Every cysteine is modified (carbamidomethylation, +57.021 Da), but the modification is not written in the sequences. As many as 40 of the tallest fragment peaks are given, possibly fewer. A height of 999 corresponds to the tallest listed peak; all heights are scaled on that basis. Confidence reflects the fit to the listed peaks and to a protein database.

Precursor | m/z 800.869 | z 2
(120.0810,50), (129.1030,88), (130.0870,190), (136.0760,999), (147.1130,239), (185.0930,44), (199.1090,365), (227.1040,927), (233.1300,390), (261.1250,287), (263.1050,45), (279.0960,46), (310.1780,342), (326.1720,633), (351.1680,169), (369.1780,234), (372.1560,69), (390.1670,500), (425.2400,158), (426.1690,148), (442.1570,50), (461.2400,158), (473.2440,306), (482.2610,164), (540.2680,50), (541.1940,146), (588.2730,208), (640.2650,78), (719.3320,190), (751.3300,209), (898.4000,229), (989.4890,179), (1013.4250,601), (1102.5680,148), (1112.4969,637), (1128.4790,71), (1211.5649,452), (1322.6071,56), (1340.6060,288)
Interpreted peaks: [(147.1130, "y1"), (310.1780, "y2"), (473.2440, "y3"), (588.2730, "y4"), (751.3300, "y5"), (898.4000, "y6"), (1013.4250, "y7"), (1112.4969, "y8"), (1211.5649, "y9"), (1340.6060, "y10"), (719.3320, "y11++"), (261.1250, "b2"), (390.1670, "b3"), (1128.4790, "b9"), (129.1030, "y1-H2O"), (130.0870, "y1-NH3"), (1322.6071, "y10-H2O"), (372.1560, "b3-H2O"), (233.1300, "a2"), (199.1090, "int PE-CO"), (227.1040, "int PE"), (263.1050, "int DF"), (279.0960, "int YD"), (326.1720, "int PEV"), (425.2400, "int PEVV"), (426.1690, "int DFY"), (461.2400, "int VVDF"), (540.2680, "int PEVVD"), (541.1940, "int DFYD"), (120.0810, "immonium F"), (136.0760, "immonium Y")]
Leading candidate: YPEVVDFYDYYK [99%]
PTMs: none
Elemental formula: C79H101N13O23

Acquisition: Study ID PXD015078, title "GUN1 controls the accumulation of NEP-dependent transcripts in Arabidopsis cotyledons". Taxonomy: Arabidopsis thaliana. Recorded for this sample: strain: Col-0; genotype: wild type; material: seedlings (cotyledons); treatment: none (no lincomycin); time: 6 days after sowing; extract: soluble protein fraction. Enzyme: trypsin. Instrument: Q Exactive.